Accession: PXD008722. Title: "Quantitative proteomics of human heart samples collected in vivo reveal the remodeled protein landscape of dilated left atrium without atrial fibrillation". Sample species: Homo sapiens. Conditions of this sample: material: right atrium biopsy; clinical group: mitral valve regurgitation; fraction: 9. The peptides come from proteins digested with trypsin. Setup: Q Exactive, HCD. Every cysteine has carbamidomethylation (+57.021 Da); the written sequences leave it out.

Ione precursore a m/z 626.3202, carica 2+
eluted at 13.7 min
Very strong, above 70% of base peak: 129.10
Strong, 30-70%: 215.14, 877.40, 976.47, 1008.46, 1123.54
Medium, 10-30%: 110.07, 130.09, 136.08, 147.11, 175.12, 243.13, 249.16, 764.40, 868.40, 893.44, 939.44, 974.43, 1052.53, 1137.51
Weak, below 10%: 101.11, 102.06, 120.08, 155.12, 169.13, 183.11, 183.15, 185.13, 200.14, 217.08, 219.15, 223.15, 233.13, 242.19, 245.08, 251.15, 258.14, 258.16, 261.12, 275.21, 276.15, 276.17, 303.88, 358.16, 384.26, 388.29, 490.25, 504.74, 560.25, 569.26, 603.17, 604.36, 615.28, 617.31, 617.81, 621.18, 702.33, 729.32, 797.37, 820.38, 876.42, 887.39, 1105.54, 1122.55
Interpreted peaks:
m/z 175.12: y1+ +R
m/z 490.25: y4+ +VSE
m/z 820.38: y8+
m/z 877.40: y9+ +G
m/z 976.47: y10+ +V
m/z 1123.54: y11+ +F
m/z 276.17: b2+ +KF
m/z 1105.54: y11-H2O+
m/z 258.16: b2-H2O+
m/z 101.11: a1+
m/z 617.31: precursor-H2O++
m/z 617.81: precursor-NH3++
m/z 102.06: imm. E
m/z 120.08: imm. F
Candidate: KFVGGSGQ(+0.98)VSER, 95%
Backbone bonds with an ion: 6 of 11 | Measured neutral mass: 1250.626 Da | Order not fixed by the main ion series: G5-Q8, V9-E11